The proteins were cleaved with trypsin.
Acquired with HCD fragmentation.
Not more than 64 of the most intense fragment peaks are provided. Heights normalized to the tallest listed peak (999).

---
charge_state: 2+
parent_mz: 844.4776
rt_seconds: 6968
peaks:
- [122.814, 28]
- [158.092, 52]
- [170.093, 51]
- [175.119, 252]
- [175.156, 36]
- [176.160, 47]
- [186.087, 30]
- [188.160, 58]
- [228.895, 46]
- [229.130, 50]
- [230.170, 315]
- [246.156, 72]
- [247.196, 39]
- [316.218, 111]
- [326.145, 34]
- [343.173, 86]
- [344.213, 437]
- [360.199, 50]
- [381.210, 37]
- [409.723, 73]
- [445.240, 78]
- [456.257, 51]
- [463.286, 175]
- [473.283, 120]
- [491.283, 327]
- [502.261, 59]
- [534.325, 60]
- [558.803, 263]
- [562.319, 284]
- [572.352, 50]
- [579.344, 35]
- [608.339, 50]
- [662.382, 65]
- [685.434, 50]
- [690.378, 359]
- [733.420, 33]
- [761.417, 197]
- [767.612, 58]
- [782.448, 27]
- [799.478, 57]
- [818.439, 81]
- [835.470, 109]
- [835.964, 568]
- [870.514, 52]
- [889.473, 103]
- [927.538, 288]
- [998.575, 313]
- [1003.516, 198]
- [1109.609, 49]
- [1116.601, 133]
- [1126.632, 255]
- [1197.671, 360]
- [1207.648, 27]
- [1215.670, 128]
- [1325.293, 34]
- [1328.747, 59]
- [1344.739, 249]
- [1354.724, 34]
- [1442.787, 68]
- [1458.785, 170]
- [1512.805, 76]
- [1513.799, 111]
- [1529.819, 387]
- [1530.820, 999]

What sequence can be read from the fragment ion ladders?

Charge 2+ and m/z 844.4776 put the neutral mass of the precursor at 1686.941 Da.

The y-ion series, read from the C-terminus, with a start of 19.018 (water plus a proton):
y1 175.119: +156.101 = R
y2 246.156: +71.037 = A
y3 360.199: +114.043 = N
y4 473.283: +113.084 = L/I
y5 572.352: +99.069 = V
y6 685.434: +113.082 = L/I
y7 799.478: +114.044 = N
y8 870.514: +71.036 = A
y9 927.538: +57.024 = G
y10 998.575: +71.037 = A
y11 1126.632: +128.057 = Q
y12 1197.671: +71.039 = A
y13 1344.739: +147.068 = F
Step from the final y ion to the whole peptide (MH+): 343.21 = N with the terminal +229.16

Reading from the N-terminal end, the b series starts at a proton (1.007):
b1 344.213: +343.206 = N with the terminal +229.16
b2 491.283: +147.070 = F
b3 562.319: +71.036 = A
b4 690.378: +128.059 = Q
b5 761.417: +71.039 = A
b6 818.439: +57.022 = G
b7 889.473: +71.034 = A
b8 1003.516: +114.043 = N
b9 1116.601: +113.085 = L/I
b10 1215.670: +99.069 = V
b11 1328.747: +113.077 = L/I
b12 1442.787: +114.040 = N
From the last b ion up to MH+ less water: 227.15 = a gap consistent with A + R

It matches [TMT6plex]-NFAQAGANLVLNAR, which is 1686.937 Da by calculation. These steps cannot tell L from I.

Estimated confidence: 99%
Labelled peaks:
* 835.96 = precursor-NH3 2+
* 344.21 = b1
* 1197.67 = y12
* 690.38 = b4
* 491.28 = b2
* 230.17 = intact tag
* 998.58 = y10
* 927.54 = y9
* 562.32 = b3
* 1126.63 = y11
* 175.12 = y1
* 1344.74 = y13
* 1003.52 = b8
* 761.42 = b5
* 463.29 = a2
* 1116.60 = b9
* 1215.67 = b10
* 473.28 = y4
* 316.22 = a1
* 835.47 = precursor-H2O 2+
* 889.47 = b7
* 343.17 = y3-NH3
* 818.44 = b6
* 246.16 = y2
* 1442.79 = b12
* 662.38 = a4
* 534.33 = a3
* 1328.75 = b11
* 799.48 = y7
* 158.09 = y1-NH3
* 870.51 = y8
* 456.26 = y4-NH3
* 229.13 = y2-NH3
* 360.20 = y3
* 572.35 = y5
* 685.43 = y6
* 1109.61 = y11-NH3
* 733.42 = a5
* 186.09 = internal AN
* 782.45 = y7-NH3